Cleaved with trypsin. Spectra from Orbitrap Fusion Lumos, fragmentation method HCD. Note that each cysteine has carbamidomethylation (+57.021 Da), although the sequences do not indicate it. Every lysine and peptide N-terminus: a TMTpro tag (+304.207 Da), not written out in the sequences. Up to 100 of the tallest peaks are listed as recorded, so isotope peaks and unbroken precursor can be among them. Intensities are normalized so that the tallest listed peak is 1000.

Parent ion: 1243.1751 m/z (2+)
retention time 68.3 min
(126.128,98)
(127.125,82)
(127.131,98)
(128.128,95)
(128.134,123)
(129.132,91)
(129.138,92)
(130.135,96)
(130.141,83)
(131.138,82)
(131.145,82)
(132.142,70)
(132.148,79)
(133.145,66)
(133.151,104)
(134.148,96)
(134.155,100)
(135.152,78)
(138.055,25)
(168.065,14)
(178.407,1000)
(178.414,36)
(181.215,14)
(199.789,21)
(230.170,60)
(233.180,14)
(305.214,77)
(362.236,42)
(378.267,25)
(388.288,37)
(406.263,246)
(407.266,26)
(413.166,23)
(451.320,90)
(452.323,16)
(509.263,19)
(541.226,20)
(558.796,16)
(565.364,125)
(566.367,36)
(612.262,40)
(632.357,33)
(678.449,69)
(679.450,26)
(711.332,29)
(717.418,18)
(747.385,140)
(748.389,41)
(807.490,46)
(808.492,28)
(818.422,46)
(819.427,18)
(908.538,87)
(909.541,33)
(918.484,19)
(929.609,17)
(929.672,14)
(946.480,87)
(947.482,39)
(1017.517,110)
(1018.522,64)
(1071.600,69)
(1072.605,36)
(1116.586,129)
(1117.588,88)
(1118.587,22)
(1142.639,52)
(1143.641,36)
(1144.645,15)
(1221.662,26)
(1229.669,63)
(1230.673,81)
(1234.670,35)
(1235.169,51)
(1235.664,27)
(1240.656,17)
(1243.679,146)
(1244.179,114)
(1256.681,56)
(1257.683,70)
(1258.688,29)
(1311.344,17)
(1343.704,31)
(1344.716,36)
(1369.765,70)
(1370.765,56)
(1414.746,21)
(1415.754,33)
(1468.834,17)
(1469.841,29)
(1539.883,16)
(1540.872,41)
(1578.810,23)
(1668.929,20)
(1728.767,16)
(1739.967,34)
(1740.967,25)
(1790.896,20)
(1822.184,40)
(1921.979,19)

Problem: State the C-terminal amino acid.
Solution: K (lysine).

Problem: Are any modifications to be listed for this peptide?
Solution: Negative.

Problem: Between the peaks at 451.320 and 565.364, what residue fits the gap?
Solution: A gap of 114.044 fits asparagine (N), residue mass 114.043.

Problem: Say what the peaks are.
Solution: 406.26 is b1; 747.39 is b4; 1116.59 is b8; 565.36 is y2; 128.13 is reporter; 1017.52 is b7; 133.15 is reporter; 134.16 is reporter; 126.13 is reporter; 127.13 is reporter; 134.15 is reporter; 130.14 is reporter; 128.13 is reporter; 129.14 is reporter; 129.13 is reporter; 451.32 is y1; 1117.59 is b8 13C; 908.54 is y5; 946.48 is b6; 130.14 is reporter; 131.15 is reporter; 127.13 is reporter; 131.14 is reporter; 1230.67 is b9 13C; 132.15 is reporter; 135.15 is reporter; 305.21 is intact tag; 1369.77 is y9; 132.14 is reporter; 1257.68 is y8 13C; 678.45 is y3; 1071.60 is y6; 133.15 is reporter; 1018.52 is b7 13C; 1229.67 is b9; 1370.77 is y9 13C; 1256.68 is y8; 1142.64 is y7; 1235.17 is prec-NH3 2+ 13C; 807.49 is y4; 818.42 is b5; 748.39 is b4 13C; 612.26 is internal PEDAQA; 947.48 is b6 13C; 566.37 is y2 13C; 1072.61 is y6 13C; 1344.72 is b10 13C; 1143.64 is y7 13C; 1234.67 is prec-NH3 2+; 909.54 is y5 13C; 1415.75 is b11 13C; 632.36 is b3; 1343.70 is b10; 1258.69 is y8 13C2; 1469.84 is y10 13C; 808.49 is y4 13C; 1235.66 is prec-NH3 2+ 13C2; 407.27 is b1 13C; 679.45 is y3 13C; 378.27 is a1; 413.17 is internal PEDA; 1118.59 is b8 13C2; 1414.75 is b11; 541.23 is internal PEDAQ; 918.48 is a6; 819.43 is b5 13C; 1468.83 is y10; 452.32 is y1 13C; 1539.88 is y11; 1144.65 is y7 13C2

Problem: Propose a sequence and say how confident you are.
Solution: TPEDAQAVINAYTEINK
Estimated confidence: firm, 99%

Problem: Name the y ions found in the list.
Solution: y1, y2, y3, y4, y5, y6, y7, y8, y9, y10 and y11.

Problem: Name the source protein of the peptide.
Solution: La-related protein 7 (LARP7, Q4G0J3), residues 499 to 515.

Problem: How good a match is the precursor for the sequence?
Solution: m/z calculated: 1243.1751. Resulting error: 0.0 ppm.

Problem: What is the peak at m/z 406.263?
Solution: At m/z 406.263 the ion is b1, which denotes the first residue (T), charge 1+.